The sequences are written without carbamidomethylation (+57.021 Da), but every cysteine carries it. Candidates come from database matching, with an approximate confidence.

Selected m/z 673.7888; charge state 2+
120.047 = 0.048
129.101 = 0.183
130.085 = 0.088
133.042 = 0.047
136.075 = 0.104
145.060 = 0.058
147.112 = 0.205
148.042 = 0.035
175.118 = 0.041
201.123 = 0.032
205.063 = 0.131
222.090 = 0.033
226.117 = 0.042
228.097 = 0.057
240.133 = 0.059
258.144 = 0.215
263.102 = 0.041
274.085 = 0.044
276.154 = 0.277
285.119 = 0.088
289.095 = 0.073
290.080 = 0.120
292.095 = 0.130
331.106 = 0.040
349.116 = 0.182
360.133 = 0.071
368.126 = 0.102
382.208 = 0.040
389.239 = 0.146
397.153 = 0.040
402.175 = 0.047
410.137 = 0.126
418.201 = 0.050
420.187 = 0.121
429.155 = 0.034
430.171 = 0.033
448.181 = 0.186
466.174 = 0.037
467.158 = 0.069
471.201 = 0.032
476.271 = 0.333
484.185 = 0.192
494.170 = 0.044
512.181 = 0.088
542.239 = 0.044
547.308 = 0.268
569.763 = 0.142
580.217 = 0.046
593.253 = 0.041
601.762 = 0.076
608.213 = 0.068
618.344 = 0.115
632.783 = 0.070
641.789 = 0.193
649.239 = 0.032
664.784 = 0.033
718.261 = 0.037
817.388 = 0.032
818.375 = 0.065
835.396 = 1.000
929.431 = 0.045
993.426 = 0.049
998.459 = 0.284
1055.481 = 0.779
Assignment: SGM(+15.99)GYCGAASIEK (confidence 99%)
Formula: C54H87N15O21S2
Monoisotopic mass: 1345.5642 Da
Precursor mass error: -0.9 ppm
Intensity explained: 83%
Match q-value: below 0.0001
Organism: Prevotella intermedia
Observed mass: 1345.563 Da
Residues whose order the peaks leave open: S1-G2, C6-G7
Marked peaks: y1-H2O 129.101 | y1-NH3 130.085 | imm. C(cam) 133.042 | imm. Y 136.075 | b2 145.060 | y1 147.112 | internal SI 201.123 | internal GM(+15.99) 205.063 | b3-CH4SO 228.097 | y2-H2O 258.144 | b3-H2O 274.085 | y2 276.154 | b4-CH4SO 285.119 | internal CGA 289.095 | b3 292.095 | b4-H2O 331.106 | b4 349.116 | internal CGAA 360.133 | internal M(+15.99)GY 368.126 | y3 389.239 | y8²⁺ 418.201 | b5-CH4SO 448.181 | y4 476.271 | a5 484.185 | b5-H2O 494.170 | b5 512.181 | y5 547.308 | y11-CH4SO²⁺ 569.763 | y11-NH3²⁺ 593.253 | y11²⁺ 601.762 | b6-CH4SO 608.213 | y6 618.344 | parent-CH4SO²⁺ 641.789 | parent-H2O²⁺ 664.784 | y8-H2O 817.388 | y8-NH3 818.375 | y8 835.396 | y9 998.459 | y10 1055.481

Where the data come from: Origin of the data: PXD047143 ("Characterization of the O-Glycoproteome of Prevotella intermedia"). Origin (species): Prevotella intermedia ATCC 25611 = DSM 20706. Experimental condition: strain: ATCC 25611. Cleavage enzyme: trypsin. The measurements were made on Orbitrap Fusion Lumos.